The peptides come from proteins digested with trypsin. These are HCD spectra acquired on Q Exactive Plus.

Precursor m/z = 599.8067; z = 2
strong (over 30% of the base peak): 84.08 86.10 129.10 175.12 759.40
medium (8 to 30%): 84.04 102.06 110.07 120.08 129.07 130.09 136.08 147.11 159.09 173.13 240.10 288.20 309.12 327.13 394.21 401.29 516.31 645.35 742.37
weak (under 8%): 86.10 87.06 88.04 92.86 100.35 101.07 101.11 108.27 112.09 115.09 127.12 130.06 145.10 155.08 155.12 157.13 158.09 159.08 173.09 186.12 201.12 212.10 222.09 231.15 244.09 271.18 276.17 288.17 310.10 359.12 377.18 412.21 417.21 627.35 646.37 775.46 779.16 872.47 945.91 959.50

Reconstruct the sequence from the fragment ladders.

The precursor ion (m/z 599.8067, charge 2+) has a neutral mass of 1197.599 Da.

With water plus a proton (19.018) as the starting point, the y ladder from the C-terminus reads:
y1 175.12: +156.10 = R
y2 288.20: +113.08 = L/I
y3 401.29: +113.09 = L/I
y4 516.31: +115.02 = D
y5 645.35: +129.04 = E
y6 759.40: +114.05 = N
y7 872.47: +113.07 = L/I
Delta (MH+ - last y): 326.14 = a gap consistent with Y + Y

b-ion ladder, read starting at the N-terminus, from a single proton (1.007):
b(n) 240.10: +239.09 = an unread stretch
b(n) 327.13: +87.03 = S

Putting the steps together: {239.09}SLNEDLLR. This is not a full sequence. Any L could be I.

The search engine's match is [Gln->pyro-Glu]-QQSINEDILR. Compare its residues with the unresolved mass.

[Gln->pyro-Glu]-QQ accounts for the 239.09 gap (calc. 239.091).
Its calculated mass is 1197.599 Da, and the precursor gives 1197.599.

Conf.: 0.99
Fragment ions: 84.04: a1, 86.10: immonium L/I, 87.06: immonium N, 88.04: immonium D, 101.07: immonium Q, 102.06: immonium E, 112.09: immonium R-NH3, 158.09: y1-NH3, 173.13: internal-SI-CO, 175.12: y1, 201.12: internal-SI, 212.10: a2, 222.09: b2-H2O, 240.10: b2, 244.09: internal-NE, 271.18: y2-NH3, 288.20: y2, 309.12: b3-H2O, 310.10: b3-NH3, 327.13: b3, 359.12: internal-NED, 401.29: y3, 516.31: y4, 627.35: y5-H2O, 645.35: y5, 742.37: y6-NH3, 759.40: y6, 872.47: y7